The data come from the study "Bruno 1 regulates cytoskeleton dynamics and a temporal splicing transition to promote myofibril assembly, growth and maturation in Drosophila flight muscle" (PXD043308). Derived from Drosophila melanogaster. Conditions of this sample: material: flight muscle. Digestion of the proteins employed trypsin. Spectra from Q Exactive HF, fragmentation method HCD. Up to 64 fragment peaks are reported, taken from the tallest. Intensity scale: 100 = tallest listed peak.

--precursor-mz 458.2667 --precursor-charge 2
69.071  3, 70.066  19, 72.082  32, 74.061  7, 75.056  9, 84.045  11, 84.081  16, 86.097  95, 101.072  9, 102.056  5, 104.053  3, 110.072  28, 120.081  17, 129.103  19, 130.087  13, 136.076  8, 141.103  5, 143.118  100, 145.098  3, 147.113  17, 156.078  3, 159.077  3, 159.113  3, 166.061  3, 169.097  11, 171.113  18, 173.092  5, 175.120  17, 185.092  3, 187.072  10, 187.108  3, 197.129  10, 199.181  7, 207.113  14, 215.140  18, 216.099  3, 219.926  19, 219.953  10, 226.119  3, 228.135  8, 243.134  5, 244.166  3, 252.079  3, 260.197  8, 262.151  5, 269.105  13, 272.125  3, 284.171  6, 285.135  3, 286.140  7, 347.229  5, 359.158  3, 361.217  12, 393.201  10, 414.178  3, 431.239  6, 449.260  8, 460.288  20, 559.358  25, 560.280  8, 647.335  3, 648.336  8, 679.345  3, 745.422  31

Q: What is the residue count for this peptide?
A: The peptide is 9 residues long.

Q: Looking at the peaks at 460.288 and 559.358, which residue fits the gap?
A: Delta = 99.070; match: valine (V) (residue mass 99.068).

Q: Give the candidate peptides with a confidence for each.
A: GIGEVVVSR
Assignment confidence: confident, 99%

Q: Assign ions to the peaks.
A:
mz,ion
143.118,a(2)
86.097,immonium L/I
72.082,immonium V
745.422,y(7)
559.358,y(5)
460.288,y(4)
171.113,b(2)
175.120,y(1)
361.217,y(3)
169.097,int. VS-H2O
84.045,immonium E-H2O
187.072,int. GE
228.135,b(3)
449.260,p-H2O 2+
286.140,int. GEV
262.151,y(2)
102.056,immonium E
159.077,int. GE-CO
187.108,int. VS
159.113,int. VS-CO